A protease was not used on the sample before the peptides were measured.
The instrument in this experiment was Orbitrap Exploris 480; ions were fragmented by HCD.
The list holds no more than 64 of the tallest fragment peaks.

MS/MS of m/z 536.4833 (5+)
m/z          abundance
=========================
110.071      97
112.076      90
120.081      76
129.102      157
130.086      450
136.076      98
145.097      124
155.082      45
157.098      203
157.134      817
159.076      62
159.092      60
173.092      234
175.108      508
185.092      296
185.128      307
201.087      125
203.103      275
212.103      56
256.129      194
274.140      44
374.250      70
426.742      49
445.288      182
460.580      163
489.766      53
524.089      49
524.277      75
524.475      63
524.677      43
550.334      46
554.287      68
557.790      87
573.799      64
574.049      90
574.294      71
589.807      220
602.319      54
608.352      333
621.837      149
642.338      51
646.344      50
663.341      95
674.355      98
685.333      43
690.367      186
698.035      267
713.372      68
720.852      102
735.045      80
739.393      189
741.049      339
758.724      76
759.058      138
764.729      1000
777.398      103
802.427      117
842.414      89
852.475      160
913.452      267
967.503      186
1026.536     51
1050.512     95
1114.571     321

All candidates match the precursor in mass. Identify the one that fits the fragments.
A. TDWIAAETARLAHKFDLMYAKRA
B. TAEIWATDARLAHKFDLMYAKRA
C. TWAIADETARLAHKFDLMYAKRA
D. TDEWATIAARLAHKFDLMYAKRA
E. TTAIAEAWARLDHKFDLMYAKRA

E, TTAIAEAWARLDHKFDLMYAKRA. Tally of matched b and y ions: 14 for A, 13 for B, 13 for C, 12 for D and 19 for E.

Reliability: 0.99
Peaks accounted for:
| m/z | ion |
|---|---|
| 110.071 | immonium H |
| 120.081 | immonium F |
| 136.076 | immonium Y |
| 145.097 | internal-TA-CO |
| 155.082 | internal-TA-H2O |
| 157.134 | internal-AI-CO |
| 159.092 | immonium W |
| 173.092 | internal-TA |
| 175.108 | a2 |
| 185.092 | b2-H2O |
| 185.128 | internal-AI |
| 201.087 | internal-AE |
| 203.103 | b2 |
| 256.129 | b3-H2O |
| 274.140 | b3 |
| 374.250 | y3 |
| 426.742 | y7^2+ |
| 445.288 | y4 |
| 460.580 | y11^3+ |
| 557.790 | y9^2+ |
| 608.352 | y5 |
| 621.837 | y10^2+ |
| 674.355 | y16^3+ |
| 690.367 | y11^2+ |
| 698.035 | y17^3+ |
| 739.393 | y6 |
| 741.049 | y18^3+ |
| 764.729 | y19^3+ |
| 802.427 | y20^3+ |
| 852.475 | y7 |
| 967.503 | y8 |
| 1114.571 | y9 |